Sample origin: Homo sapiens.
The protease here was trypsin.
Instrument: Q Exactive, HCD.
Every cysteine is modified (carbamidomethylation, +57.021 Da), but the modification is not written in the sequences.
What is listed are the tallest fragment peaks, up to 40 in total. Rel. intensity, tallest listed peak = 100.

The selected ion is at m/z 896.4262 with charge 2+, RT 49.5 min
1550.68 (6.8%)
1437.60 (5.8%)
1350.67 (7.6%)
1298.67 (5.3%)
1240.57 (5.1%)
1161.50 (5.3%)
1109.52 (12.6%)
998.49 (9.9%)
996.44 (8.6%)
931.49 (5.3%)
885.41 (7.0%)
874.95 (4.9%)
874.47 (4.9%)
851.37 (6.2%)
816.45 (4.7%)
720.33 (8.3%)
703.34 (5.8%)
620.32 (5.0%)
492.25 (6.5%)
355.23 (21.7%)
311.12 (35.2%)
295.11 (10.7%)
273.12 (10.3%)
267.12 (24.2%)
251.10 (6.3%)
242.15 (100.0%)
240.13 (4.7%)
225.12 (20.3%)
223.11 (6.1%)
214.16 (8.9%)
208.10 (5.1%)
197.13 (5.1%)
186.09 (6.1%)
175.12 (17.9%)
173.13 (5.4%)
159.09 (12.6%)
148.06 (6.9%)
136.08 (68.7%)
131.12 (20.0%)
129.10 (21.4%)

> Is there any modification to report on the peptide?
No, none to report.

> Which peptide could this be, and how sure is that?
IQIFEKGDFSGQMYE
Match confidence: 99%

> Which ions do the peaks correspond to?
* 136.08 = Imm-Y
* 148.06 = y1+
* 186.09 = int(GQ)
* 214.16 = a2+
* 225.12 = b2-NH3+
* 242.15 = b2+
* 267.12 = int(MY-CO)
* 273.12 = int(SGQ)
* 295.11 = int(MY)
* 311.12 = y2+
* 355.23 = b3+
* 816.45 = b7+
* 931.49 = b8+
* 1161.50 = y10+
* 1350.67 = b12+
* 1437.60 = y12+
* 1550.68 = y13+

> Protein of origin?
Gamma-crystallin S (CRYGS, P22914), residues 96 to 110.